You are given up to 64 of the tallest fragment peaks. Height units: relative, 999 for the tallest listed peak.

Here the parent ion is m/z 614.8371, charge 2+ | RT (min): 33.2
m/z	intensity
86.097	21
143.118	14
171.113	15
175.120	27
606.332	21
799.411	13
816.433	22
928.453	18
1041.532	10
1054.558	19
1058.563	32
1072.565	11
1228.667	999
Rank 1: AVIEQEVRER
Conf.: 90%
Also possible: -
Modified residues: none
Chemical formula: C51H89N17O18
Precursor mass error: +2.0 ppm
Explained intensity: 97%
Cleavages seen: 3 of 9
Protein: Coiled-coil and C2 domain-containing protein 2A (CC2D2A, Q9P2K1)
Position in protein: 628-637
Matched peaks:
175.120 y1 +R
816.433 y6
1058.563 y8 +IE
171.113 b2 +AV
1054.558 b9
799.411 y6-NH3
928.453 y7-NH3
1041.532 y8-NH3
143.118 a2
1228.667 p
86.097 Imm-L/I

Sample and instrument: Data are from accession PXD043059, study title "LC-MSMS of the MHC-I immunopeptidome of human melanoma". Species: Homo sapiens. The sample: extract: MHC class I immunoprecipitated peptides. The peptides were analyzed without enzymatic digestion. The experiment used orbitrap as its mass spectrometer.